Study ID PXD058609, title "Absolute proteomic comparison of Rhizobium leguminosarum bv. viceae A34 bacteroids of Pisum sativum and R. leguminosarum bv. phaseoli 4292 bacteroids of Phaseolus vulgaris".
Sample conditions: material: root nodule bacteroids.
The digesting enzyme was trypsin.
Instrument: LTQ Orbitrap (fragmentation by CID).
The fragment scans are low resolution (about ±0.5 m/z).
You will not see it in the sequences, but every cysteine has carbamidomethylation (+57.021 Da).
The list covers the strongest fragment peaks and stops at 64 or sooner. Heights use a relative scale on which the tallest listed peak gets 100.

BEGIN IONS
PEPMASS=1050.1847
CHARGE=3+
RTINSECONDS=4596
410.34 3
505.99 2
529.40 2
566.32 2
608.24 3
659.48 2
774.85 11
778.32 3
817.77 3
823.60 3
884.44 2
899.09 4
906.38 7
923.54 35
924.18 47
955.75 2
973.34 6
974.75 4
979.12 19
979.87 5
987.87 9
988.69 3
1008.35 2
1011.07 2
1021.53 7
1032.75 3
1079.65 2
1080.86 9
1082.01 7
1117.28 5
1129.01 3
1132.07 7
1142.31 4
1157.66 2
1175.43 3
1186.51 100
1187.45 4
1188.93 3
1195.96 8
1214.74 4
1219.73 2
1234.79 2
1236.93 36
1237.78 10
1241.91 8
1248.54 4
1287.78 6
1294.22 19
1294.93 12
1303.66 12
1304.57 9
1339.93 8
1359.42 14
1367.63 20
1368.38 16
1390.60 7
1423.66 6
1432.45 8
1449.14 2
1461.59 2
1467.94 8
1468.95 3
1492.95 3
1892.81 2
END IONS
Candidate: TLAEFDTPNWQPSNAQQWAGGQITRFGK - 0.90
Chemical formula: C141H206N40O43; Mass error: +5.1 ppm; Share of listed intensity explained: 54%; Backbone bonds with an ion: 12 of 27; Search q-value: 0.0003
Fragment annotation: y21²⁺ at 1186.51, y22²⁺ at 1236.93, y17²⁺ at 923.54, y24²⁺ at 1367.63, y23²⁺ at 1294.22, y26³⁺ or y18-NH3²⁺ at 979.12, b11 at 1303.66, y14²⁺ at 774.85, y19²⁺ at 1080.86, y18²⁺ at 987.87, b11 M+1 at 1304.57, y26²⁺ at 1467.94, y25²⁺ at 1432.45, b22²⁺ at 1214.74, b7 at 778.32, b10 at 1175.43, y5 at 608.24, b10-H2O at 1157.66